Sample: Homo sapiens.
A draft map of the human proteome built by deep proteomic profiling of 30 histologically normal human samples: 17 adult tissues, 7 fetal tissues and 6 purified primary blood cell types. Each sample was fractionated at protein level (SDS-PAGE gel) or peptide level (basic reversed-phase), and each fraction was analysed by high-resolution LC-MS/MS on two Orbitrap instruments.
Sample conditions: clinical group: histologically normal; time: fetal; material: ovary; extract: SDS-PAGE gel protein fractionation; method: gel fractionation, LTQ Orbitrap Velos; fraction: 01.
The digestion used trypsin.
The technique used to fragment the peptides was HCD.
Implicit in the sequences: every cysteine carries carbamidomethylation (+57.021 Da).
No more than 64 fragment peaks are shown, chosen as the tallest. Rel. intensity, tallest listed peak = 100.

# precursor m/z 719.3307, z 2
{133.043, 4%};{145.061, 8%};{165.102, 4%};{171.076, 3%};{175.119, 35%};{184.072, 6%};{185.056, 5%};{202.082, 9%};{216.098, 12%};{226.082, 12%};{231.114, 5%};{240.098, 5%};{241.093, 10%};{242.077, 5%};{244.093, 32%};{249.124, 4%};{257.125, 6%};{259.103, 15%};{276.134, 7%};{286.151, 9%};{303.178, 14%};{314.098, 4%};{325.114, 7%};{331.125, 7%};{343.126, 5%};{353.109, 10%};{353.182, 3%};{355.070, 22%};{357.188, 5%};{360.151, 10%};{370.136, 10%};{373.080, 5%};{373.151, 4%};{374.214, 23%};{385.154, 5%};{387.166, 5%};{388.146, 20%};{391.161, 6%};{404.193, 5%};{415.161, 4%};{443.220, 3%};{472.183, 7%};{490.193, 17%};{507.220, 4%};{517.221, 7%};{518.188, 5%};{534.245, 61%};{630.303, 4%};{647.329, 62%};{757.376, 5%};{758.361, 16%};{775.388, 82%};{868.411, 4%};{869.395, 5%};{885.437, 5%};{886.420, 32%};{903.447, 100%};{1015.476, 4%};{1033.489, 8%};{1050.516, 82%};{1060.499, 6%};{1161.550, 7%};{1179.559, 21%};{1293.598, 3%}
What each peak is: imm(C(cam)) 133.04, b2 145.06, y1 175.12, SN-18 internal 184.07, SN internal 202.08, NE-28 internal 216.10, NE-18 internal 226.08, b3-18 241.09, b3-17 242.08, NE internal 244.09, QQ internal 257.13, b3 259.10, FQ internal 276.13, y2-17 286.15, y2 303.18, SNE internal 331.13, y3-17 357.19, a4 360.15, b4-18 370.14, NEF-18 internal 373.15, y3 374.21, b4 388.15, NEF internal 391.16, FQQ internal 404.19, y4-17 517.22, b5-17 518.19, y4 534.25, y5-17 630.30, y5 647.33, y6-17 758.36, y6 775.39, y7 903.45, y8-17 1033.49, y8 1050.52, y9-18 1161.55, y9 1179.56, y10 1293.60
Best match: GSNEFQQLCAQR
Certainty: 99%
Mods: only the fixed ones
Molecular formula: C58H92N20O21S
Calculated monoisotopic mass: 1436.6467 Da
Explained intensity: 80%
Bonds covered: 10 of 11
Protein: Fibrillin-3 (FBN3, Q75N90)
Species: Homo sapiens
Residues whose order the peaks leave open: G1-S2